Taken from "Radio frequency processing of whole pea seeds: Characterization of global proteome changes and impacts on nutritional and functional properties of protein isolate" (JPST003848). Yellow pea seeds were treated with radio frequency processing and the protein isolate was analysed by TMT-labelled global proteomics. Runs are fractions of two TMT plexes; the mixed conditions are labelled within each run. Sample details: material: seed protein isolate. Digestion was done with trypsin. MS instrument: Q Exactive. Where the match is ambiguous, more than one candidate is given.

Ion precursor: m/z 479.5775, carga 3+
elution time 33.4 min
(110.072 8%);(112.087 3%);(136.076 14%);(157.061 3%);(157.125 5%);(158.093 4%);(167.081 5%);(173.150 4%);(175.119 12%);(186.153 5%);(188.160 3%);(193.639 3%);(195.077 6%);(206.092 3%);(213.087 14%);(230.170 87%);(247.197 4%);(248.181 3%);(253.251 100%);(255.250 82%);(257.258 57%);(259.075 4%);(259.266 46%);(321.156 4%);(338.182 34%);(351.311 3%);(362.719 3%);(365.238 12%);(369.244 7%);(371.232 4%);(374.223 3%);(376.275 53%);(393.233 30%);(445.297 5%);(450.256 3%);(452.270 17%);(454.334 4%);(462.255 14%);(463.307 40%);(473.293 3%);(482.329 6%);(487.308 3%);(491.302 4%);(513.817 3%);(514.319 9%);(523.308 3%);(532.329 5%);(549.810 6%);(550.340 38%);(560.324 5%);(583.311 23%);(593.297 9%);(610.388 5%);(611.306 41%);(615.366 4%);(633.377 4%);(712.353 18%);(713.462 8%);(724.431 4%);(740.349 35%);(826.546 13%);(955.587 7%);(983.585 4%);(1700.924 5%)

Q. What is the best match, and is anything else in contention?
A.
1) (tmt)-YSMEM(ox)SSK(tmt) 0.99

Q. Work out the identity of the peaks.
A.
| m/z | ion |
|---|---|
| 136.076 | imm Y |
| 230.170 | tag ion |
| 365.238 | a1 |
| 376.275 | y1 |
| 393.233 | b1 |
| 445.297 | y2-H2O |
| 452.270 | a2 |
| 462.255 | b2-H2O |
| 463.307 | y2 |
| 532.329 | y3-H2O |
| 550.340 | y3 |
| 583.311 | a3 |
| 593.297 | b3-H2O |
| 611.306 | b3 |
| 633.377 | y4-CH4SO |
| 712.353 | a4 |
| 740.349 | b4 |

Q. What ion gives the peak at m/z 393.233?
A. Ion: b1. m/z: 393.233. Corresponds to the first residue (Y), charge 1+.

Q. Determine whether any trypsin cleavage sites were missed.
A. It has none.

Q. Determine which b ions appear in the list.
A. b1, b3 and b4.

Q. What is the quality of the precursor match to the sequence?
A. Taking 479.5770 as the calculated m/z, the error equals +1.0 ppm.